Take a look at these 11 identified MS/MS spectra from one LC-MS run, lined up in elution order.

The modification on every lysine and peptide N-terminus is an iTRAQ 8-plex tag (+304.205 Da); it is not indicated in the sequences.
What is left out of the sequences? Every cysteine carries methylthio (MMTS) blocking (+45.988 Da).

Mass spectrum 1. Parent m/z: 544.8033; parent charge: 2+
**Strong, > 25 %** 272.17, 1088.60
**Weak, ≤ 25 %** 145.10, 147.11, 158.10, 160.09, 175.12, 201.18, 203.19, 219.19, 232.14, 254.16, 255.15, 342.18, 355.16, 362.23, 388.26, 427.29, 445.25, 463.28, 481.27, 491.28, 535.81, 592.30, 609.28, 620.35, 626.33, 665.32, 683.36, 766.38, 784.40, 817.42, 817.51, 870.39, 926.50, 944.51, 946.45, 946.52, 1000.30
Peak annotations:
y1: 175.12
y2: 272.17
y5: 626.33
b1: 362.23
b2: 463.28
b5: 817.42
y2-NH3: 255.15
precursor: 1088.60
Top candidate: GTPQEPR (90%)

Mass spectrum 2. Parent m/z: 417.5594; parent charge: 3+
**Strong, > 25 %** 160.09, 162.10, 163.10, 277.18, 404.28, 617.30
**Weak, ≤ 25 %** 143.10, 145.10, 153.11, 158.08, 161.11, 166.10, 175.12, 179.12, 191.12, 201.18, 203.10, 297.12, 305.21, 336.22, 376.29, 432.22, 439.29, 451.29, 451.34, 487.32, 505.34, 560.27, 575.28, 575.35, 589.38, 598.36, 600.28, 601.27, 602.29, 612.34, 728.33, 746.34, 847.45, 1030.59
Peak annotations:
y1: 175.12
y3: 432.22
y4: 560.27
y5: 617.30
y6: 746.34
b1: 404.28
b2: 505.34
y5-NH3: 600.28
y6-H2O: 728.33
b2-H2O: 487.32
a1: 376.29
tag ion: 305.21
Top candidate: VTEGQQER (99%)

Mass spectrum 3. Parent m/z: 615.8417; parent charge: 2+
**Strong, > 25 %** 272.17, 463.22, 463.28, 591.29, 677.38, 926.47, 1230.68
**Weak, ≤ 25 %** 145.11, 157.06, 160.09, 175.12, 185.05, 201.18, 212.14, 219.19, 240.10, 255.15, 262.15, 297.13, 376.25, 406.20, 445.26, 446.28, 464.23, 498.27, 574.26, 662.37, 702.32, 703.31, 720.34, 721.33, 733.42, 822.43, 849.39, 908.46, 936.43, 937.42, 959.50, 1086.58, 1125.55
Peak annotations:
y1: 175.12
y2: 272.17
y4: 498.27
b2: 463.28
b4: 662.37
b5: 733.42
b7: 959.50
y2-NH3: 255.15
y8-NH3: 822.43
b2-H2O: 445.26
precursor: 1230.68
Top candidate: SAQAAPEPR (98%)

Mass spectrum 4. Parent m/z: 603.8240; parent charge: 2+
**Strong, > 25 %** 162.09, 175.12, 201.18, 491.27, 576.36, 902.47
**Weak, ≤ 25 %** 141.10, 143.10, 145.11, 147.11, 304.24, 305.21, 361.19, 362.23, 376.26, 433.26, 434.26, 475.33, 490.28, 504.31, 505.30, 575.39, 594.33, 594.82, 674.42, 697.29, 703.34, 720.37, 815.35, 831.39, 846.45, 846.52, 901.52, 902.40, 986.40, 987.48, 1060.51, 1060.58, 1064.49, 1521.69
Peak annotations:
y1: 175.12
y7: 703.34
y9: 831.39
b2: 433.26
b3: 504.31
b5: 674.42
b7: 846.45
precursor-H2O++: 594.82
Top candidate: AGAGLGDGER (99%)

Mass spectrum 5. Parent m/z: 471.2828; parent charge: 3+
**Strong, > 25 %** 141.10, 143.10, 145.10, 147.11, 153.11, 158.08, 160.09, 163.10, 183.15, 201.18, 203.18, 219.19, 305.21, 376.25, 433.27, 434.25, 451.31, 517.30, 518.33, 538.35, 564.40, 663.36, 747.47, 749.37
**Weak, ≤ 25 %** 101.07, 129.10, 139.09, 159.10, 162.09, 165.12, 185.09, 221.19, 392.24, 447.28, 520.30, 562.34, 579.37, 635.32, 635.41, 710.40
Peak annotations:
y1: 451.31
y2: 564.40
b1: 392.24
b2: 520.30
b3: 635.32
b4: 749.37
imm. Q: 101.07
tag ion: 305.21
Top candidate: SQDNVIK (99%)

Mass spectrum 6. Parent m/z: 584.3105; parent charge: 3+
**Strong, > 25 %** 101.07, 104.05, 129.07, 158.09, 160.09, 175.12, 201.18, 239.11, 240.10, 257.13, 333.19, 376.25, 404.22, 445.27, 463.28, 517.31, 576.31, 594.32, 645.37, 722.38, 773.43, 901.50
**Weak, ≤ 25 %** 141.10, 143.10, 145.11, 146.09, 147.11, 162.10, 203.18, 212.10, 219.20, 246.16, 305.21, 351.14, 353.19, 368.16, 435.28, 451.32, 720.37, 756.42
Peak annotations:
y1: 175.12
y2: 246.16
y3: 333.19
y4: 404.22
y5: 517.31
y6: 645.37
y7: 773.43
y8: 901.50
b1: 376.25
b2: 463.28
b3: 594.32
b4: 722.38
y1-NH3: 158.09
b2-H2O: 445.27
b3-H2O: 576.31
a2: 435.28
int(QQ): 257.13
imm. Q: 101.07
imm. M: 104.05
tag ion: 305.21
Top candidate: ASMQQQQQLASAR (99%)

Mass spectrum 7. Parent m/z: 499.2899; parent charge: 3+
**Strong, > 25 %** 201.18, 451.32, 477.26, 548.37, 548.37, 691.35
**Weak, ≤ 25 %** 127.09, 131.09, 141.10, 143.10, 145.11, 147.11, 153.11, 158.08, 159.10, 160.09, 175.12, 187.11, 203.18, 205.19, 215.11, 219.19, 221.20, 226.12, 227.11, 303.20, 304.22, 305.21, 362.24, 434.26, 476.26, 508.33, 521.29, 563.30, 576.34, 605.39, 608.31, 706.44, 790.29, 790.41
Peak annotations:
y1: 451.32
y2: 548.37
y3: 605.39
y3++: 303.20
y4: 706.44
b1: 362.24
b2: 477.26
b3: 576.34
b4: 691.35
b5: 790.41
tag ion: 305.21
Top candidate: GDVDVTGPK (99%)

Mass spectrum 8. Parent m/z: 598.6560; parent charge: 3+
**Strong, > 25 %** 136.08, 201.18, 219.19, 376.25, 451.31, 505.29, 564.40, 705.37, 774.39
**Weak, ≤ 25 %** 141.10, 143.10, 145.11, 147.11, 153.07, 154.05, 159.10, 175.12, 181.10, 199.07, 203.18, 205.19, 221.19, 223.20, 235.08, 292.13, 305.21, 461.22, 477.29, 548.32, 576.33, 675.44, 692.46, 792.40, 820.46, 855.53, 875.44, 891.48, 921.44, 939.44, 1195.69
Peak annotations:
y1: 451.31
y2: 564.40
y3: 692.46
y4: 855.53
b1: 376.25
b2: 505.29
b3: 576.33
b4: 705.37
b5: 792.40
b6: 939.44
y3-NH3: 675.44
b5-H2O: 774.39
b6-CH4SO: 875.44
b6-H2O: 921.44
a2: 477.29
imm. Y: 136.08
tag ion: 305.21
Top candidate: AEAESM[+15.9949]YQIK (99%)

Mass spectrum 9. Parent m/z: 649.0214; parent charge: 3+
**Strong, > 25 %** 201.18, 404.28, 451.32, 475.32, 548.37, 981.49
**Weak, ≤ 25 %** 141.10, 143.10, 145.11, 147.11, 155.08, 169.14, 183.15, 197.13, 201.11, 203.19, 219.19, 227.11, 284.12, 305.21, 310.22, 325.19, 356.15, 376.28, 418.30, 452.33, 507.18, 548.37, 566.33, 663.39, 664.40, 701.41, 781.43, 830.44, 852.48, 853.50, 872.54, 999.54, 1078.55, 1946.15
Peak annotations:
y1: 451.32
y2: 566.33
y3: 663.39
b1: 418.30
b4: 781.43
b5: 852.48
b6: 999.54
tag ion: 305.21
Top candidate: ITFDAFPGEPDK (90%)

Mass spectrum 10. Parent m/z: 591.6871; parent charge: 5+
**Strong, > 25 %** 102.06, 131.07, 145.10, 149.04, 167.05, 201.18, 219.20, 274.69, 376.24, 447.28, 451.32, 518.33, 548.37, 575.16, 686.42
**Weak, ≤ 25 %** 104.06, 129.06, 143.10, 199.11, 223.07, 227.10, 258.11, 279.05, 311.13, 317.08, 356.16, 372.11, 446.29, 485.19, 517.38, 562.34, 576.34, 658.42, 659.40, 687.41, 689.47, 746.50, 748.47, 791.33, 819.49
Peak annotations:
y1: 451.32
y2: 548.37
y2++: 274.69
y5: 819.49
b2: 447.28
b3: 518.33
b5: 686.42
y3-H2O: 659.40
a5: 658.42
int(PE-CO): 199.11
int(PE): 227.10
int(PEEE): 485.19
Top candidate: AAAPAPEEEMDECEQALAAEPK (90%)

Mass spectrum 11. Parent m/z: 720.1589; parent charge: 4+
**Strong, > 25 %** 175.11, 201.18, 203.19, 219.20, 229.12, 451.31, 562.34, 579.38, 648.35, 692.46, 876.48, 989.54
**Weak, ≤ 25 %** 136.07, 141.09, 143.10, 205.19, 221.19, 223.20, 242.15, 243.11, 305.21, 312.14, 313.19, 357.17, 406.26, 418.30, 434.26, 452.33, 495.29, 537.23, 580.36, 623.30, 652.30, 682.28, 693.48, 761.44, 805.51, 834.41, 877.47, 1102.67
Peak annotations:
y1: 451.31
y2: 579.38
y3: 692.46
b1: 406.26
b3: 648.35
b4: 761.44
b5: 876.48
b6: 989.54
y2-NH3: 562.34
int(QID): 357.17
tag ion: 305.21
Top candidate: TNQIDLLQAEISENQAIIQK (90%)

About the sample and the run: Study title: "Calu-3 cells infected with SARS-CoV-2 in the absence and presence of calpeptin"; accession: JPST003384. The biological material was derived from Homo sapiens. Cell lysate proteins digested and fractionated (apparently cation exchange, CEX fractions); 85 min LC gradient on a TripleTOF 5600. Sample conditions: strain: Calu-3; material: cells. Cleaved with trypsin. These spectra were measured on TripleTOF 5600.